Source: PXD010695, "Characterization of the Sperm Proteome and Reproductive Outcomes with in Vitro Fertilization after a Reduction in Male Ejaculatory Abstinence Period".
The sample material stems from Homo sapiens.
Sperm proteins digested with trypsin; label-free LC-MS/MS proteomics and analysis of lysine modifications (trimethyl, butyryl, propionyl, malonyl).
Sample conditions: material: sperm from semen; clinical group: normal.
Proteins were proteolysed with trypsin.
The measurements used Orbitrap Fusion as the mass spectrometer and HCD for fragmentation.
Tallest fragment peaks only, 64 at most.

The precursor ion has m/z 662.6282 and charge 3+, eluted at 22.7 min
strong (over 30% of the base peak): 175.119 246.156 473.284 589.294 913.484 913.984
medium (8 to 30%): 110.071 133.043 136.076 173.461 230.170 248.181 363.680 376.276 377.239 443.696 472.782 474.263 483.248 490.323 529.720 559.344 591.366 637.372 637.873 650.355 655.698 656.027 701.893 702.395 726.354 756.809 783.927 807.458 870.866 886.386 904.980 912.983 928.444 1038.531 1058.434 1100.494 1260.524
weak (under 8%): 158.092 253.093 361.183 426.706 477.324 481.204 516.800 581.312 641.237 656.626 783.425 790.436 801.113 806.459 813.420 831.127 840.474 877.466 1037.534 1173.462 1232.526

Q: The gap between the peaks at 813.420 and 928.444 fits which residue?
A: A residue mass of 115.027, that of aspartate (D), matches the observed gap of 115.024.

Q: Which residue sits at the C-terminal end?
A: R (arginine).

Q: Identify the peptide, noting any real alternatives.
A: [+229.1629]-FIC[+57.0215]YDGDC[+57.0215]HDLDAR (99%)

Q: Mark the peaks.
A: 110.071 imm H | 133.043 imm C(cam) | 136.076 imm Y | 158.092 y1-NH3 | 175.119 y1 | 230.170 tag ion | 246.156 y2 | 253.093 HD internal | 361.183 y3 | 363.680 y6^2+ | 377.239 b1 | 443.696 y7^2+ | 474.263 y4 | 481.204 HDLD internal | 490.323 b2 | 529.720 y9^2+ | 589.294 y5 | 650.355 b3 | 656.626 prec-H2O^3+ | 726.354 y6 | 756.809 b10^2+ | 813.420 b4 | 870.866 b12^2+ | 886.386 y7 | 928.444 b5 | 1058.434 y9 | 1100.494 b7 | 1173.462 y10 | 1232.526 a8 | 1260.524 b8

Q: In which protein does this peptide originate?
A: Disintegrin and metalloproteinase domain-containing protein 32 (ADAM32, Q8TC27), residues 488 to 501.

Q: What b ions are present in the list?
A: b1, b2, b3, b4, b5, b7, b8, b10 and b12.

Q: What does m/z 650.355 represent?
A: That's b3 at m/z 650.355, in other words the first 3 residues (FIC), charge 1+.

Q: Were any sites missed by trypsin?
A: Count: 0.